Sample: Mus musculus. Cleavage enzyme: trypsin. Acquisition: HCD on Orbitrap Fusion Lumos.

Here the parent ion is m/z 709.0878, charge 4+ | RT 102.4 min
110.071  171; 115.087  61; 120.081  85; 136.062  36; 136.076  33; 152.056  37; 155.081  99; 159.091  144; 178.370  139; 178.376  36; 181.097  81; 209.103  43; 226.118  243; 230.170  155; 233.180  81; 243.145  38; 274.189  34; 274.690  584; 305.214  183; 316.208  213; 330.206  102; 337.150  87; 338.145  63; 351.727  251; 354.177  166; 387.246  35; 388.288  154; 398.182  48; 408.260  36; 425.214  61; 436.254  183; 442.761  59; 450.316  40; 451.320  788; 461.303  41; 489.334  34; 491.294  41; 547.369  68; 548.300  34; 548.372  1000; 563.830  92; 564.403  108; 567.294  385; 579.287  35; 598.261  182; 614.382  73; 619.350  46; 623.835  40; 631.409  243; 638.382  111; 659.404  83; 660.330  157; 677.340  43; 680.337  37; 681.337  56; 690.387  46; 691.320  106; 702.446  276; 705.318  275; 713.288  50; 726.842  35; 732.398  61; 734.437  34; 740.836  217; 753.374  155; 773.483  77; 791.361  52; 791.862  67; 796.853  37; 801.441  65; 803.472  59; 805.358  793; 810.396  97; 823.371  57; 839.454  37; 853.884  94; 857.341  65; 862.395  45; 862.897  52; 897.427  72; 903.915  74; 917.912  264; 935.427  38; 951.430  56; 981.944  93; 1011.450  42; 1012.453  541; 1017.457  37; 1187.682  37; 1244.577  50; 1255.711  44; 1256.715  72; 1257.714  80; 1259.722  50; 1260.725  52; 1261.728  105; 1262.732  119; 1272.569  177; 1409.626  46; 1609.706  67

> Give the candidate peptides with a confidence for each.
(tmtpro)-MMWGSDPYHAEPQQAAT(ph)PK(tmtpro)
Match confidence: 99%

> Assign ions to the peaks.
110.071 → H immonium
136.076 → Y immonium
159.091 → W immonium
209.103 → int(HA)
226.118 → int(PQ)
274.690 → y2++
305.214 → cleaved tag
316.208 → y3-H3PO4++
338.145 → int(HAE)
351.727 → y4-H3PO4++
354.177 → int(PQQ)
387.246 → y5-H3PO4++
398.182 → int(PYH)
408.260 → a1
425.214 → int(PQQA)
436.254 → b1
451.320 → y1
548.372 → y2
563.830 → y8-H3PO4++
567.294 → b2
598.261 → int(PYHAE)
631.409 → y3-H3PO4
677.340 → y9++
702.446 → y4-H3PO4
705.318 → b9++
732.398 → y11-H3PO4++
740.836 → b10++
753.374 → b3
773.483 → y5-H3PO4
805.358 → b11++
810.396 → b4
853.884 → b12++
897.427 → b5
917.912 → b13++
981.944 → b14++
1012.453 → b6
1017.457 → b15++
1244.577 → a8
1272.569 → b8
1409.626 → b9
1609.706 → b11

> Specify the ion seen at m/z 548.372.
m/z 548.372 = y2; the last 2 residues (PK), charge 1+.

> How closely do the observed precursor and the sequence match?
Theory gives m/z 709.0888; the error is then -1.4 ppm.